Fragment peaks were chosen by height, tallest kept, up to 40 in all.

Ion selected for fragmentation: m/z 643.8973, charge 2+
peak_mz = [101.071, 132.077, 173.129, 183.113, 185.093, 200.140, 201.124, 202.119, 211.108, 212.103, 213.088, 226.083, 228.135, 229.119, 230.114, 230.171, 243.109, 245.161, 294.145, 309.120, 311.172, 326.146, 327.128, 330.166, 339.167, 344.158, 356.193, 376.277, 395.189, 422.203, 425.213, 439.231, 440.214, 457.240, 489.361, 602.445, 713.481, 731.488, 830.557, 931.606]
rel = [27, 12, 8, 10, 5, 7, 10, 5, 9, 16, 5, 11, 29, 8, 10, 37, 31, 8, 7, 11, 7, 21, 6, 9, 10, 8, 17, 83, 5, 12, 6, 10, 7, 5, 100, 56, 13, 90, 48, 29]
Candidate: INQTVEILK(tmt) [0.99]
PTMs: a TMT 6/10/11-plex tag on K9
Molecular formula: C55[13C]4H104N13[15N]O17
Calculated mass: 1285.7808 Da
Error: -0.6 ppm
Bonds covered: 7 of 8
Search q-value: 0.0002
Interpreted peaks: 101.071 [immonium Q] | 173.129 [int. TV-CO] | 183.113 [int. TV-H2O] | 200.140 [a2] | 201.124 [int. TV] | 202.119 [int. QT-CO] | 211.108 [b2-NH3] | 212.103 [int. QT-H2O] | 228.135 [b2] | 229.119 [int. VE] | 230.114 [int. QT] | 230.171 [tag ion] | 243.109 [int. NQ] | 326.146 [int. NQT-H2O] | 330.166 [int. TVE] | 339.167 [b3-NH3] | 344.158 [int. NQT] | 356.193 [b3] | 376.277 [y1] | 439.231 [b4-H2O] | 440.214 [b4-NH3] | 457.240 [b4] | 489.361 [y2] | 602.445 [y3] | 713.481 [y4-H2O] | 731.488 [y4] | 830.557 [y5] | 931.606 [y6]

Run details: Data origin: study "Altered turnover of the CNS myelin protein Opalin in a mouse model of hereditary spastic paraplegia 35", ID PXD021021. The sample derives from Mus musculus. Sample details: material: brain myelin; mixed conditions: wild type and FA2H knockout at 6, 13 and 17 months. The protease here was trypsin. The mass spectrometer used for acquisition was LTQ Orbitrap Velos. Fragments with a clear isotope pattern were recalculated as singly charged ions.